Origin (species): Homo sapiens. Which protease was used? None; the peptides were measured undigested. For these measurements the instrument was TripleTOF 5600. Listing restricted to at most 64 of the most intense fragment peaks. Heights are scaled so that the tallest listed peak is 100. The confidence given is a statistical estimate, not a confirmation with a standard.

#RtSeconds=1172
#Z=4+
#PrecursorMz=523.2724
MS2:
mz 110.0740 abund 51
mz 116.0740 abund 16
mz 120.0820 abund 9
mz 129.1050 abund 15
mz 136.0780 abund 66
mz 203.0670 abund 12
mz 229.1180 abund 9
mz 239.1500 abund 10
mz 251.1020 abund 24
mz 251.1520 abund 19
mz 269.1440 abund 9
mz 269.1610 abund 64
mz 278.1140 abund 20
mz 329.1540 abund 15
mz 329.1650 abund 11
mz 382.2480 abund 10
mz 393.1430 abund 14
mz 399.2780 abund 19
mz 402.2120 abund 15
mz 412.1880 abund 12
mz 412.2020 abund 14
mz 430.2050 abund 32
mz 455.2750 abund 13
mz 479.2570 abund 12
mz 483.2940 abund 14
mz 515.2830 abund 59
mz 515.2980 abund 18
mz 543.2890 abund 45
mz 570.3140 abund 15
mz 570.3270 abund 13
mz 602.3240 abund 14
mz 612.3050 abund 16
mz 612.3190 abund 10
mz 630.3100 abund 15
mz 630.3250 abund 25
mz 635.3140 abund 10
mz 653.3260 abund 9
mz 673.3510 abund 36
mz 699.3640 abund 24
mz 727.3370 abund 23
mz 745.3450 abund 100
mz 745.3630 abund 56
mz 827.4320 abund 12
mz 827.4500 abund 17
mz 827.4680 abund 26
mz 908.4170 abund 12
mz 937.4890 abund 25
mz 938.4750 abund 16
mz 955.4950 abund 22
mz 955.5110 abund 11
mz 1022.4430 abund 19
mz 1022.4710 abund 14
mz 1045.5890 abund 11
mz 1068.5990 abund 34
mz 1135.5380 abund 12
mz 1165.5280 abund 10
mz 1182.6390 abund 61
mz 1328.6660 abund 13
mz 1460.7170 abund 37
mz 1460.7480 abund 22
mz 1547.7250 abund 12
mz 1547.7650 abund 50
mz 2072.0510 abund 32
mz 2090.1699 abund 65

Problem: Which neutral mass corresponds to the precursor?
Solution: Mass (neutral) 2089.060 Da, computed as (m/z − 1.00728) × 4.

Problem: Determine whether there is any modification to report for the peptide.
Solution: Nope.

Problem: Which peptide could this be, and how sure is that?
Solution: DGRTLSDYNIQKESTLHL (confident)

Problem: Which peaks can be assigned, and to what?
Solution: {"269.1610": "y(2) +HL", "382.2480": "y(3) +L", "483.2940": "y(4) +T", "570.3270": "y(5) +S", "699.3640": "y(6) +E", "827.4680": "y(7) +K", "955.5110": "y(8) +Q", "1068.5990": "y(9) +I", "1182.6390": "y(10) +N", "673.3510": "y(11)^2+ +Y", "1460.7480": "y(12) +D", "1547.7650": "y(13) +S", "329.1540": "b(3) +DGR", "430.2050": "b(4) +T", "543.2890": "b(5) +L", "630.3250": "b(6) +S", "745.3450": "b(7) +D", "908.4170": "b(8) +Y", "1022.4430": "b(9) +N", "1135.5380": "b(10) +I", "251.1520": "y(2)-H2O", "1328.6660": "y(11)-NH3", "412.1880": "b(4)-H2O", "612.3050": "b(6)-H2O", "727.3370": "b(7)-H2O", "402.2120": "a(4)", "602.3240": "a(6)", "203.0670": "int SD", "278.1140": "int YN", "393.1430": "int DYN", "110.0740": "imm. H", "136.0780": "imm. Y"}